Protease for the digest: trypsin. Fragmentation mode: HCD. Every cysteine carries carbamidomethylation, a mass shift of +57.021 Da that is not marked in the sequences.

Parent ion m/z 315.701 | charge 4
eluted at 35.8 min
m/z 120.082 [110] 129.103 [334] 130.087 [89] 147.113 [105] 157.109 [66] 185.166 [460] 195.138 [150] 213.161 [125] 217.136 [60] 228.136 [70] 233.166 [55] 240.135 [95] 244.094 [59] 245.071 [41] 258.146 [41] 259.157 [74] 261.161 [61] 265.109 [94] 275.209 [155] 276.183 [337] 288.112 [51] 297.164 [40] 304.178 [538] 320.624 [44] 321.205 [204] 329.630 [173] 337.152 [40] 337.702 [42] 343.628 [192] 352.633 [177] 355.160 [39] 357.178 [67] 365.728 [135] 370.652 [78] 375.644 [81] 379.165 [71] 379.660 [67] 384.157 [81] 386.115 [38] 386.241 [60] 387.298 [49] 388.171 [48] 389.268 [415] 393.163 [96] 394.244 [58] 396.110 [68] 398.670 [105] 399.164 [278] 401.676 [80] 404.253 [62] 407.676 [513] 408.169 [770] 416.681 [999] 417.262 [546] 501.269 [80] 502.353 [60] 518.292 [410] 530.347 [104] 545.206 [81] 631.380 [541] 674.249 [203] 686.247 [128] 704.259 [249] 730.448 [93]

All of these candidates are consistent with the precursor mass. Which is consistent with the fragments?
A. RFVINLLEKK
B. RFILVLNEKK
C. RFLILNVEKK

B, namely RFILVLNEKK.

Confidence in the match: 99%
Interpreted peaks: 147.113: y1 | 275.209: y2 | 404.253: y3 | 518.292: y4 | 631.380: y5 | 730.448: y6 | 365.728: y6(2+) | 304.178: b2 | 417.262: b3 | 530.347: b4 | 129.103: y1-H2O | 130.087: y1-NH3 | 386.241: y3-H2O | 501.269: y4-NH3 | 276.183: a2 | 389.268: a3 | 502.353: a4 | 357.178: int(LNE) | 120.082: imm F